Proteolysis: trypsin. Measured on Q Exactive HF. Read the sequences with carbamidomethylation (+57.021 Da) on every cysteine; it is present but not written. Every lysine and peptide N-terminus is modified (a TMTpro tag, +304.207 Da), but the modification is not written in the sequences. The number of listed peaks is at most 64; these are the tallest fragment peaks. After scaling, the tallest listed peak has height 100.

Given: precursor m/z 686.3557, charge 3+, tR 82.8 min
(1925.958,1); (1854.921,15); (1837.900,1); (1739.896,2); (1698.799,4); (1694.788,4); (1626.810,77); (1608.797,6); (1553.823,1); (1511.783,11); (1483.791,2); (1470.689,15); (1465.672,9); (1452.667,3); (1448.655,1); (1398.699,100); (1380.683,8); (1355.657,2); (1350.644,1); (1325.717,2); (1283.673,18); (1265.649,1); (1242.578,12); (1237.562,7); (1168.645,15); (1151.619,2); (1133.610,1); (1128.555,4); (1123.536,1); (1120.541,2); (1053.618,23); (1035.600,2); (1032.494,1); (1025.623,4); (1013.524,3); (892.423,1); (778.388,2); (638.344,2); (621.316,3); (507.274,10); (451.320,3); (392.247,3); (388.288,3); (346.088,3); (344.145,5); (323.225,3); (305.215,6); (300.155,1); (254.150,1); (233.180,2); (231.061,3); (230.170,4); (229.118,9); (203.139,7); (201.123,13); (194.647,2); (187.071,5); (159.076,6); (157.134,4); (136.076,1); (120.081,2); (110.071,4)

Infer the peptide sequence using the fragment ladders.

The 3+ precursor ion, m/z 686.3557, has neutral mass 2056.045 Da.

b ions, from the N-terminus, starting at a proton (1.007):
b1 392.247: +391.240 = S with the terminal +304.21
b2 507.274: +115.027 = D
b3 621.316: +114.042 = N
b4 1053.618: +432.302 = K(+304.21)
b5 1168.645: +115.027 = D
b6 1283.673: +115.028 = D
b7 1398.699: +115.026 = D
b8 1511.783: +113.084 = L/I
b9 1626.810: +115.027 = D
b10 1739.896: +113.086 = L/I
b11 1854.921: +115.025 = D
b12 1925.958: +71.037 = A
Delta (MH+ - H2O - last b): 113.08 = L/I

Result: SDNKDDDIDIDAI, 2056.046 Da (calculated). Telling L from I takes more than these masses.

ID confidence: secure
Ion assignments: b7 1398.70 | b9 1626.81 | b4 1053.62 | b6 1283.67 | b11 1854.92 | b5 1168.65 | int. DI-CO 201.12 | b8 1511.78 | b2 507.27 | int. DI 229.12 | b7-H2O 1380.68 | y2 203.14 | int. DA-CO 159.08 | b9-H2O 1608.80 | whole tag 305.22 | int. DDI 344.15 | int. DA 187.07 | a4 1025.62 | b1 392.25 | b3 621.32 | int. DDD 346.09 | int. DD 231.06 | b5-NH3 1151.62 | b4-H2O 1035.60 | a8 1483.79 | b10 1739.90 | int. KDDD 778.39 | b11-NH3 1837.90 | y3-H2O 300.16 | b12 1925.96